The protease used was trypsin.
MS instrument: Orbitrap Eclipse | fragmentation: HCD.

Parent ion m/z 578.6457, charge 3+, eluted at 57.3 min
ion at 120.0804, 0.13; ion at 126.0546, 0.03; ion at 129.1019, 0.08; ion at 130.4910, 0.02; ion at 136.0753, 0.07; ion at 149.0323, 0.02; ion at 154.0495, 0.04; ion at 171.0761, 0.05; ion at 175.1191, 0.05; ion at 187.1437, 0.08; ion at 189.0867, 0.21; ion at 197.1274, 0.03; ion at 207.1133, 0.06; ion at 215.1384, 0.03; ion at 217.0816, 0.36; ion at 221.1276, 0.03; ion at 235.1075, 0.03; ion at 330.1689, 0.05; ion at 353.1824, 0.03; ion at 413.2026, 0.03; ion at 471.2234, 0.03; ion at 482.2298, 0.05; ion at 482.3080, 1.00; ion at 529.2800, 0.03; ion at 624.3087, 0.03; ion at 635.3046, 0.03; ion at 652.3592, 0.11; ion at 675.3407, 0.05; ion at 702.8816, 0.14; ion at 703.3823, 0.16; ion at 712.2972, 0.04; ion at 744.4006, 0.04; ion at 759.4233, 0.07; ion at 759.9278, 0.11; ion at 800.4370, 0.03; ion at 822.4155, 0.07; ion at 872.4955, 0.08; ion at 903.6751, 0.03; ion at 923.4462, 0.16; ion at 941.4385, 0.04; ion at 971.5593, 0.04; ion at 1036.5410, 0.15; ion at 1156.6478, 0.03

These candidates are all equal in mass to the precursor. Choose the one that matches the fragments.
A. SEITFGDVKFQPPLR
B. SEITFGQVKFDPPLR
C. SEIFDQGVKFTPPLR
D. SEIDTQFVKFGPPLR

B, namely SEITFGQVKFDPPLR.

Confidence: 99%
Identified fragments: imm F (120.0804) | y1 (175.1191) | int IT-CO (187.1437) | a2 (189.0867) | int IT-H2O (197.1274) | int IT (215.1384) | b2 (217.0816) | b3 (330.1689) | b4-H2O (413.2026) | y4 (482.3080) | b6 (635.3046) | y11^2 (652.3592) | b12^2 (675.3407) | y12^2 (702.8816) | y12^2 iso1 (703.3823) | y6 (744.4006) | y13^2 (759.4233) | y13^2 iso1 (759.9278) | y7 (872.4955) | y8 (971.5593) | y10 (1156.6478)